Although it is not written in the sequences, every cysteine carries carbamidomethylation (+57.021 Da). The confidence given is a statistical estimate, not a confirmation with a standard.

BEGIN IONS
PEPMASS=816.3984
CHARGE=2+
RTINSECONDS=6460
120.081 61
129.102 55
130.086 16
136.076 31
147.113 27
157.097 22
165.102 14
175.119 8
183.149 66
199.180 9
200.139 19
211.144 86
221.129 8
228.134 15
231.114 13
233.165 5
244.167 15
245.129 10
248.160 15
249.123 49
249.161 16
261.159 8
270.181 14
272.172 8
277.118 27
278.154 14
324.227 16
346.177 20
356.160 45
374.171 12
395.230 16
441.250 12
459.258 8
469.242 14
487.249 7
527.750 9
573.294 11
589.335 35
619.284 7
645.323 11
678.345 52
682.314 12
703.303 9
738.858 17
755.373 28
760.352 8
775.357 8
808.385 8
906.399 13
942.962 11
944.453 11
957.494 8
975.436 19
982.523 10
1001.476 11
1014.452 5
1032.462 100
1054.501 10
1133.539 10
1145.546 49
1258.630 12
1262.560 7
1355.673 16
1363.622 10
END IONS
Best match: EFPLIGSQDSYFTK
How sure: 99%
Competing matches: none
Calculated monoisotopic mass: 1630.7879 Da; Error: -3.5 ppm; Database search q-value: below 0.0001; Species: Nematostella vectensis; Measured neutral mass: 1630.782 Da; Order not shown by the fragments: E1-F2, S7-Q8, S10-Y11
Peak annotations: y1 (147.113); y2 (248.160); y3 (395.230); y5 (645.323); y6 (760.352); y8 (975.436); y9 (1032.462); y10 (1145.546); y11 (1258.630); y12 (1355.673); y12(2+) (678.345); b2 (277.118); b3 (374.171); b4 (487.249); y1-H2O (129.102); y1-NH3 (130.086); y9-H2O (1014.452); b3-H2O (356.160); b4-H2O (469.242); a2 (249.123); a3 (346.177); a4 (459.258); internal PL-CO (183.149); internal PL (211.144); internal FP (245.129); internal PLI (324.227); imm F (120.081); imm Y (136.076)

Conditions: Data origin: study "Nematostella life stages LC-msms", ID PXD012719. The sample originates from Nematostella vectensis. For digestion, trypsin was used. Spectra were recorded on Q Exactive using HCD fragmentation.